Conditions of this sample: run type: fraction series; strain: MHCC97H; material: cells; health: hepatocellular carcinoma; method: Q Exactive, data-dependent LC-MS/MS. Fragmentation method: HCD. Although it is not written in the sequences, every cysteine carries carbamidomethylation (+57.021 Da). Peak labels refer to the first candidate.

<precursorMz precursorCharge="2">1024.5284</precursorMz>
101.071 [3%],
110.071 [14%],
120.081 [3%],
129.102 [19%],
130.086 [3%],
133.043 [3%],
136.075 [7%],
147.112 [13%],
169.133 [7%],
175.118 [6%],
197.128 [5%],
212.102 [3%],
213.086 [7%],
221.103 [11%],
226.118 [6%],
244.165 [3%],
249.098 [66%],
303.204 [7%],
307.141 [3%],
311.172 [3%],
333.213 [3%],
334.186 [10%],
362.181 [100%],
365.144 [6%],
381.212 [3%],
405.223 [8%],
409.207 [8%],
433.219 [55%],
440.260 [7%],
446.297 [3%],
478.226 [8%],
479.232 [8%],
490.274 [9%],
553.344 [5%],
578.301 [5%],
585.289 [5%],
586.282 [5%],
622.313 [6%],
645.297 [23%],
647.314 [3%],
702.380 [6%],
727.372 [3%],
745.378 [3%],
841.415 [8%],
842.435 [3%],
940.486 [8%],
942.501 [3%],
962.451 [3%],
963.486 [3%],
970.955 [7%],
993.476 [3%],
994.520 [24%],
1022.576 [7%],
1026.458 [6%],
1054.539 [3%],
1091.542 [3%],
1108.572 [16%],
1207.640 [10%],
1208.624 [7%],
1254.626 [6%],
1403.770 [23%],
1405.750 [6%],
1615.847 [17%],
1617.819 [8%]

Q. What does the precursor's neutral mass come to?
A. Multiplying (m/z − 1.00728) by 2 gives a neutral mass of 2047.042 Da.

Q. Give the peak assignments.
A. y1 +K at 147.112 | y3 +GV at 303.204 | y4 +H at 440.260 | y5 +L at 553.344 | y9 at 994.520 | y10 +N at 1108.572 | y11 +V at 1207.640 | y13 +PV at 1403.770 | y13^2 at 702.380 | y15 +PD at 1615.847 | b2 +(pyro)-QH at 249.098 | b3 +L at 362.181 | b4 +A at 433.219 | b6 +PD at 645.297 | b8 +PV at 841.415 | b9 +V at 940.486 | b10 +N at 1054.539 | y1-18 at 129.102 | y1-17 at 130.086 | y10-17 at 1091.542 | a2 at 221.103 | a3 at 334.186 | a4 at 405.223 | int PV-28 at 169.133 | int PV at 197.128 | int NP at 212.102 | int PD at 213.086 | int VNP at 311.172 | int PDPV at 409.207 | immonium Q at 101.071 | immonium H at 110.071

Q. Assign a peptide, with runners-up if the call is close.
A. (pyro)-QHLAPDPVVNPTQDLHGVK
Assignment confidence: 0.99

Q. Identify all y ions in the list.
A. y1, y3, y4, y5, y9, y10, y11, y13 and y15.